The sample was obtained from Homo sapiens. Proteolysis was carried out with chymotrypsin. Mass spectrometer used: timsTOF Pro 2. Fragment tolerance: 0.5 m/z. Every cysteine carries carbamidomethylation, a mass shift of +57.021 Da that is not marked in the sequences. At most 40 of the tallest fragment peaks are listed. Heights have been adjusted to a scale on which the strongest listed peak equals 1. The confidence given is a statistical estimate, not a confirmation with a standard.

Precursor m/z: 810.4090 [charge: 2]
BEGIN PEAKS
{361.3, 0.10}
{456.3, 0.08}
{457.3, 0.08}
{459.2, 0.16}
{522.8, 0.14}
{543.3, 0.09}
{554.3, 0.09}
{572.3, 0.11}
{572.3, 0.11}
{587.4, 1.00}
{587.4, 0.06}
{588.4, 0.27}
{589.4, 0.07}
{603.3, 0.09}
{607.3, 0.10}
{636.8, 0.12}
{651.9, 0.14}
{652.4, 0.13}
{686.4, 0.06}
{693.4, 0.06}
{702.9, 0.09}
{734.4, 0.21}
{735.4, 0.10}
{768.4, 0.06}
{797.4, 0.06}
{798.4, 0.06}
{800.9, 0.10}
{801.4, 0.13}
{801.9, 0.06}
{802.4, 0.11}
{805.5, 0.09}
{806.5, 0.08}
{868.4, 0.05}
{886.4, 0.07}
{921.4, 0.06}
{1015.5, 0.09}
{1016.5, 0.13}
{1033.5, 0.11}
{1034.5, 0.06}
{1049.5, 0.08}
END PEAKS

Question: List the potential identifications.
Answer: TIEDLNEAFPETKL
ID confidence: 99%

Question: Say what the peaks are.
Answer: 587.4: y5+; 734.4: y6+; 459.2: b4+; 801.4: precursor-H2O++; 1016.5: b9-NH3+; 572.3: b5+; 1033.5: b9+; 361.3: y3+; 735.4: y6+ isotope; 554.3: b5-H2O+; 805.5: y7+; 1015.5: b9-H2O+; 886.4: b8+; 686.4: b6+; 1034.5: b9+ isotope; 798.4: b7-NH3+; 797.4: b7-H2O+; 868.4: b8-H2O+